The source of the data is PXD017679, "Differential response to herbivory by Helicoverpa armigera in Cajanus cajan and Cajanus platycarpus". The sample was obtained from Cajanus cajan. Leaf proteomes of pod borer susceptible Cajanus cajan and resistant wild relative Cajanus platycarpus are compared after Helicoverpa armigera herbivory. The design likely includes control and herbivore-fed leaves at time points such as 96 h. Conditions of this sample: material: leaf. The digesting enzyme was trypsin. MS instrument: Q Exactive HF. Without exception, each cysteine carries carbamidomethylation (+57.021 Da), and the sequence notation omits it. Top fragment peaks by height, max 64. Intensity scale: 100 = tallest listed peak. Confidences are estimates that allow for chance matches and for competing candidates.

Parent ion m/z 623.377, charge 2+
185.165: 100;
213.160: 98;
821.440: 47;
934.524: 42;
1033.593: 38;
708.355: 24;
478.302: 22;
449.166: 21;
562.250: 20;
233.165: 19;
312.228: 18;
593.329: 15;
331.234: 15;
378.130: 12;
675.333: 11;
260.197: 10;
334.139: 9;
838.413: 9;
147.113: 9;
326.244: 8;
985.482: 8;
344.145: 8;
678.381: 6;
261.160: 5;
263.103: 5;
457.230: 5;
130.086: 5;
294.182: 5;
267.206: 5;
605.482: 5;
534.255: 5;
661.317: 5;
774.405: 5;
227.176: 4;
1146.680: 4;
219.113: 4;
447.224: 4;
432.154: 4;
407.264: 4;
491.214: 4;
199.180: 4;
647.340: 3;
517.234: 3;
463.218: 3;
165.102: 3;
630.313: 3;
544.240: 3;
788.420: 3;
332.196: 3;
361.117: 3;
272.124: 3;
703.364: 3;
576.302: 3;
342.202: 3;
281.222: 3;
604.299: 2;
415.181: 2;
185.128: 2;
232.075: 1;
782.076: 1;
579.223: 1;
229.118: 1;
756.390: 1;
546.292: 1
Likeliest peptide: VLVLLDDFALK (confidence 99%)
Mods: none | Elemental formula: C60H100N12O16 | Calculated monoisotopic mass: 1244.7380 Da | Share of listed intensity explained: 77% | Backbone bonds with an ion: 10 of 10 | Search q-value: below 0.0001 | Protein's organism: Cajanus cajan | Measured neutral mass: 1244.739 Da | Residues whose order the peaks leave open: none
Assignments:
185.165 a2
213.160 b2
821.440 y7
934.524 y8
1033.593 y9
708.355 y6
478.302 y4
449.166 DDFA internal
312.228 b3
593.329 y5
331.234 y3
378.130 DDF internal
260.197 y2
334.139 DFA internal
147.113 y1
326.244 LVL internal
344.145 LDD internal
263.103 DF internal
457.230 LLDD internal
130.086 y1-17
227.176 LL internal
1146.680 y10
219.113 FA internal
447.224 DFAL internal
491.214 LDDF internal
199.180 LL-28 internal
332.196 FAL internal
576.302 y5-17
342.202 LLD internal
185.128 AL internal
229.118 LD internal
Further peaks fit a co-eluting peptide: FLFCAEALFK (2+, m/z 623.32): b2 261.160, y2 294.182, y3 407.264, y6 678.381, y7 838.413, y8 985.482